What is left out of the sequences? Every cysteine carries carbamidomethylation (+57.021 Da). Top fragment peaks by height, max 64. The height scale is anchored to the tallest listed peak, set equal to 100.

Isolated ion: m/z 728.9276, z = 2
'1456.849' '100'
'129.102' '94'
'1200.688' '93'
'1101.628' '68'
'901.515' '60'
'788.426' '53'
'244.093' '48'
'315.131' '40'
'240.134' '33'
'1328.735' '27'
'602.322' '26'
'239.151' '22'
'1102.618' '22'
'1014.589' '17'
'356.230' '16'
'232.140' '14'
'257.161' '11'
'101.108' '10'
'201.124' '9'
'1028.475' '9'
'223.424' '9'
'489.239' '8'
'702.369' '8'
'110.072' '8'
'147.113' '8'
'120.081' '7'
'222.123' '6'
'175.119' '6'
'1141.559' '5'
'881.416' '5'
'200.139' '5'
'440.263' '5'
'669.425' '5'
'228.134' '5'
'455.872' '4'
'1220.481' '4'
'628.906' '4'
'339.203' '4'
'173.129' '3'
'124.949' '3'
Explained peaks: 1456.849 -> parent, 1200.688 -> y11, 1101.628 -> y10, 901.515 -> y8, 788.426 -> y7, 315.131 -> int(QEG), 240.134 -> b2-17, 1328.735 -> y12, 602.322 -> y5, 239.151 -> b2-18, 1014.589 -> y9, 356.230 -> b3, 232.140 -> y2, 257.161 -> b2, 101.108 -> a1, 201.124 -> int(SL), 489.239 -> y4, 175.119 -> y1, 200.139 -> int(QV-28), 669.425 -> b6, 228.134 -> int(QV), 339.203 -> b3-17, 173.129 -> int(SL-28)
Leading candidate: KQVSLLSVLQEGR, 99%
Mods: none
Calculated monoisotopic mass: 1455.8409 Da
Precursor error: -0.2 ppm
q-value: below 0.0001
Taxon: Nitrososphaera viennensis
Precursor neutral mass: 1455.841 Da
Residues the ladder does not order: S7-V8, Q10-E11

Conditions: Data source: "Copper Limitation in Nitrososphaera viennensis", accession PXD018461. The biological source of the sample is Nitrososphaera viennensis EN76. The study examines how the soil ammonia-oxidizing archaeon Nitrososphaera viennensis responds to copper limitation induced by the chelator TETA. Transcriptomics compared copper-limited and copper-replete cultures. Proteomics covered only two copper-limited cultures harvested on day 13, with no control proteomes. Recorded for this sample: strain: EN76; material: cells; treatment: copper limitation (TETA chelator); time: 13 days; extract: TRIzol protein extract. Cleavage enzyme: trypsin. Acquisition was done on Q Exactive Plus. Processing: isotope clusters collapsed and converted to charge 1; other peaks left as measured.